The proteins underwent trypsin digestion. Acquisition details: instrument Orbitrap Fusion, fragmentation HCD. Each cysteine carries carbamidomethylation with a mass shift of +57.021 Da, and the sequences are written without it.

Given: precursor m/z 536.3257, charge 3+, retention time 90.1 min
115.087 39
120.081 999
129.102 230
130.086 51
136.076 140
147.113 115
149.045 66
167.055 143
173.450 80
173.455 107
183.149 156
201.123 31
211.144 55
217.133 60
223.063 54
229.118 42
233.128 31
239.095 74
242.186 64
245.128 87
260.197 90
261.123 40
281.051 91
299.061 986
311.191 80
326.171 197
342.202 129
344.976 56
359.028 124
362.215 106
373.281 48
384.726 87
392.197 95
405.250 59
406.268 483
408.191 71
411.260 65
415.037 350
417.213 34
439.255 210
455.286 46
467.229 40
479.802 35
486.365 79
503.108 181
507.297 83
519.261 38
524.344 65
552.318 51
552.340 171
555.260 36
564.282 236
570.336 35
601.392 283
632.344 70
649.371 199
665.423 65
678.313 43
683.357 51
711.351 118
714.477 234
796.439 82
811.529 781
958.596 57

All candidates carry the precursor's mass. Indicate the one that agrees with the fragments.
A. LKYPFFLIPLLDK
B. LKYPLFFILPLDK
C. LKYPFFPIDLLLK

Result: C, LKYPFFPIDLLLK. Count the b and y ions that match: 9 for A, 3 for B and 14 for C.

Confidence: secure, 99%
Fragment ions: 147.11 y1 +K; 260.20 y2 +L; 373.28 y3 +L; 486.37 y4 +L; 601.39 y5 +D; 714.48 y6 +I; 811.53 y7 +P; 406.27 y7^2+; 958.60 y8 +F; 479.80 y8^2+; 242.19 b2 +LK; 405.25 b3 +Y; 649.37 b5 +PF; 796.44 b6 +F; 129.10 y1-H2O; 130.09 y1-NH3; 632.34 b5-NH3; 183.15 internal PI-CO; 201.12 internal ID-CO; 211.14 internal PI; 217.13 internal PF-CO; 229.12 internal ID; 233.13 internal YP-CO; 245.13 internal PF; 261.12 internal YP; 326.17 internal PID; 342.20 internal IDL; 392.20 internal PFF; 408.19 internal YPF; 439.26 internal PIDL; 455.29 internal IDLL; 552.34 internal PIDLL; 555.26 internal YPFF; 665.42 internal PIDLLL; 120.08 F immonium; 136.08 Y immonium